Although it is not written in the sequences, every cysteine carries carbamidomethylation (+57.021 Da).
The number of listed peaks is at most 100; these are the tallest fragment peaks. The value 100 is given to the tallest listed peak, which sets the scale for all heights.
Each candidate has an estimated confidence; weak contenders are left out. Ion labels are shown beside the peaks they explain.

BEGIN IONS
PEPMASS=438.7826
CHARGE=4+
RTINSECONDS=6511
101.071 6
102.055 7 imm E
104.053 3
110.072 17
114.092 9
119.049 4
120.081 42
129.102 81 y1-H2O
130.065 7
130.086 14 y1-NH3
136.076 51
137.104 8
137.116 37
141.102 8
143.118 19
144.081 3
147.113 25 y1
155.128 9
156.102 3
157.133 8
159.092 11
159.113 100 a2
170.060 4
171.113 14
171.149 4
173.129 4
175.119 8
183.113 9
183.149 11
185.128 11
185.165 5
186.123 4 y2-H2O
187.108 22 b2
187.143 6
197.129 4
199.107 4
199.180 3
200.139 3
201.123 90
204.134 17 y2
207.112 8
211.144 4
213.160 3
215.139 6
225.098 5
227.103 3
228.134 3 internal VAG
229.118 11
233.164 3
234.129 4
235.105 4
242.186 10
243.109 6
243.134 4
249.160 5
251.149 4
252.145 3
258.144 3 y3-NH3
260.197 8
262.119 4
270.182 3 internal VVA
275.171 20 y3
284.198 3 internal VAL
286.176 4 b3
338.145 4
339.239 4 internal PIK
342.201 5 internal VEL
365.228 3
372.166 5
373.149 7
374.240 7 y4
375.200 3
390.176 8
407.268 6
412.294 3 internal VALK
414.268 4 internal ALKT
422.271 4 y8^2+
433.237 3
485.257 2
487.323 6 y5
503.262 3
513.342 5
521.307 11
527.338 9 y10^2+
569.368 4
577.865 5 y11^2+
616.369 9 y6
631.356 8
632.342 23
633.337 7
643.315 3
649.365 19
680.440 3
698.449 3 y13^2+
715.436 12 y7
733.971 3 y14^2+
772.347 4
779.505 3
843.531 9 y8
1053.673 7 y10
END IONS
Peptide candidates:
- SVVALKTPIKVELVAGK: 99%
Mods: none | Precursor error: +5.3 ppm | Intensity explained: 38% | Taxon: Homo sapiens | Order not fixed by the main ion series: S1-V2, L5-K6, P8-I9

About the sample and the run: Sample species: Homo sapiens. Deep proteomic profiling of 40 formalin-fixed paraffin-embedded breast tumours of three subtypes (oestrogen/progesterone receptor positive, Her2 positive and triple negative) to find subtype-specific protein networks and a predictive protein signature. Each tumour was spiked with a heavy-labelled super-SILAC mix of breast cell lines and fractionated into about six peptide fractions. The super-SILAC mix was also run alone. Digestion was done with trypsin. For these spectra the fragmentation method was HCD.